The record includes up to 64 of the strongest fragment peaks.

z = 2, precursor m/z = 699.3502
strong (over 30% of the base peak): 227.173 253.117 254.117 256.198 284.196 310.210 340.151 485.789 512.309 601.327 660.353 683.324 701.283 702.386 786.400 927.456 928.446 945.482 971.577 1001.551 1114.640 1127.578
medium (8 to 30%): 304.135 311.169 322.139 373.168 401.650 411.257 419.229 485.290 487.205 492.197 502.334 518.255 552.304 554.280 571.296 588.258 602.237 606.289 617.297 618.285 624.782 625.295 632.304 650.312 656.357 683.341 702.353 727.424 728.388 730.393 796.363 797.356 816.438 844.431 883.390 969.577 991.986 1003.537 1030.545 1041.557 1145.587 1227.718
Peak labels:
ion	m/z
y2 +SF	253.117
y3 +S	340.151
y5 +TL	554.280
b2 +LL	227.173
b6	617.297
b7 +L	730.393
b8 +N	844.431
b9 +T	945.482
b11 +LS	1145.587
y3-H2O	322.139
y6-H2O	650.312
b9-H2O	927.456
b9-NH3	928.446
b11-H2O	1127.578
a7	702.386
Plausible peptides: {"LLMSDGLNTLSSF": "confident, 99%"}
PTMs: none
Cleavages seen: 7 of 12
Taxon: Homo sapiens
Neutral mass: 1396.686 Da
Peptide ends: one end was not made by the enzyme
Order taken from the database: M3-G6, S12-F13

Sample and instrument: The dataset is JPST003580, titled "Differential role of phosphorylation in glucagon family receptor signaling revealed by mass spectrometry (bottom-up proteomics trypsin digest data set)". The sample derives from Homo sapiens. The study asks which C-terminal tail residues of glucagon-family class B1 GPCRs (GCGR, GIPR, GLP-1R) become phosphorylated after agonist stimulation. In this bottom-up dataset, HEK293-derived cells transiently expressing FLAG-tagged GCGR or GIPR were stimulated for 10 min with 1 µM native peptide agonist or DMSO vehicle. In a further GCGR experiment, cells were treated with a biotinylated agonist or antagonist and the receptor was enriched on streptavidin. Receptors were immunoprecipitated or enriched and digested with trypsin for phosphopeptide quantification. Sample details: strain: FreeStyle 293-F; material: cells; treatment: biotinylated GCGR antagonist; dose: 1 µM; time: 10 min. The sample was digested using trypsin.